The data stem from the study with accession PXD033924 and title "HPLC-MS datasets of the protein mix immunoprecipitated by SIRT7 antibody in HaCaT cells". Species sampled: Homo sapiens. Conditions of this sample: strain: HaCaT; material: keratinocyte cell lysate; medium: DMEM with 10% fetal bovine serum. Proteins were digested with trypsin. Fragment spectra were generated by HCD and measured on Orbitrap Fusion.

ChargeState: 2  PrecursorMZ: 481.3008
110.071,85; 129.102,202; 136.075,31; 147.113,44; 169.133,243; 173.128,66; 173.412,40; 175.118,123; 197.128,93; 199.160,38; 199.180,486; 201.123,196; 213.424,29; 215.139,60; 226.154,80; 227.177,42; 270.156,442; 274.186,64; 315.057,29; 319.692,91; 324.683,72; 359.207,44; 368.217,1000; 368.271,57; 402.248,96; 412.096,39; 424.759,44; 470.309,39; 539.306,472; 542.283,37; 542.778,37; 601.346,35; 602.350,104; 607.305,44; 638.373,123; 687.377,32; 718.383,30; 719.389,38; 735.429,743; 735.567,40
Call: LIPVHQVR (99%)
Modifications: none
Chemical formula: C44H76N14O10
Explained intensity: 74%
Bonds covered: 7 of 7
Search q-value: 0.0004
Observed mass: 960.587 Da
Order not shown by the fragments: none
What each peak is:
| m/z | ion |
|---|---|
| 110.071 | imm(H) |
| 169.133 | int. PV-28 |
| 175.118 | y1 |
| 197.128 | int. PV |
| 199.180 | a2 |
| 227.177 | b2 |
| 270.156 | y4(2+) |
| 274.186 | y2 |
| 319.692 | y5(2+) |
| 368.217 | y6(2+) |
| 402.248 | y3 |
| 424.759 | y7(2+) |
| 539.306 | y4 |
| 638.373 | y5 |
| 735.429 | y6 |